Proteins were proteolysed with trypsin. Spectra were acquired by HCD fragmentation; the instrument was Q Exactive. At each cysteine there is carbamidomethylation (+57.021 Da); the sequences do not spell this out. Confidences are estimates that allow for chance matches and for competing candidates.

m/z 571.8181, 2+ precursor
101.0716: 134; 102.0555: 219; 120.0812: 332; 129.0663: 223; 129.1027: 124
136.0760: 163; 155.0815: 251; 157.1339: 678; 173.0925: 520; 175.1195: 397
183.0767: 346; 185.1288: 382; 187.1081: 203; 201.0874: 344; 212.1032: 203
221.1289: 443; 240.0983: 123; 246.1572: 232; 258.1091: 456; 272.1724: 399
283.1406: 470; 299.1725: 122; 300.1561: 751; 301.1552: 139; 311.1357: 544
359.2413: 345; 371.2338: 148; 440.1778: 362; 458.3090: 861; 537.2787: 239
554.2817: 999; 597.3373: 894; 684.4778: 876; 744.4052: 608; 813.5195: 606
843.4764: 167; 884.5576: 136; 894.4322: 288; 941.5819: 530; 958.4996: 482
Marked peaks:
- y1, 175.1195
- y2, 272.1724
- y5, 597.3373
- y5^2+, 299.1725
- y6, 744.4052
- y7, 843.4764
- y8, 958.4996
- b2, 185.1288
- b3, 300.1561
- a2, 157.1339
- imm(E), 102.0555
- imm(F), 120.0812
Proposed peptides: {"AIDVFPVEPR": 0.99}
Error: +7.4 ppm
Bonds covered: 6 of 9
Peptide ends: one end was not made by the enzyme
Residues the ladder does not order: A1-I2, P6-E8